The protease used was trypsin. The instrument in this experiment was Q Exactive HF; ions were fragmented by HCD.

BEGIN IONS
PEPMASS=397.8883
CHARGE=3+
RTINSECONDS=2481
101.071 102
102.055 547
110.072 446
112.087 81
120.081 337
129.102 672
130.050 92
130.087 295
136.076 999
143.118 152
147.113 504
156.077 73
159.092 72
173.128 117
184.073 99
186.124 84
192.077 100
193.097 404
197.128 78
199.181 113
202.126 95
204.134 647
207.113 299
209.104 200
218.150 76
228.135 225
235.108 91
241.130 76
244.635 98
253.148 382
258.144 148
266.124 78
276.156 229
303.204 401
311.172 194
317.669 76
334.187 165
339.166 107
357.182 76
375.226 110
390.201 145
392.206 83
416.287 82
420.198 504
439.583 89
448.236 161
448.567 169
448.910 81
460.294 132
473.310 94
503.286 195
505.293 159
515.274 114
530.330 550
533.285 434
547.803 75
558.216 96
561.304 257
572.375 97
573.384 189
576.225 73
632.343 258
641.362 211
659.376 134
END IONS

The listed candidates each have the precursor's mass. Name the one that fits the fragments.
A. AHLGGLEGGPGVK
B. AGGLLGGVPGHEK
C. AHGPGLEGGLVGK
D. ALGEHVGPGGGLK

The peptide is AHGPGLEGGLVGK (C).

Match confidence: near certain, 99%
Assignments:
147.113 y1 +K
204.134 y2 +G
303.204 y3 +V
416.287 y4 +L
473.310 y5 +G
530.330 y6 +G
659.376 y7 +E
209.104 b2 +AH
266.124 b3 +G
420.198 b5 +PG
533.285 b6 +L
129.102 y1-H2O
130.087 y1-NH3
186.124 y2-H2O
641.362 y7-H2O
515.274 b6-H2O
258.144 b6-H2O(2+)
392.206 a5
228.135 int. GGL
102.055 immonium E
110.072 immonium H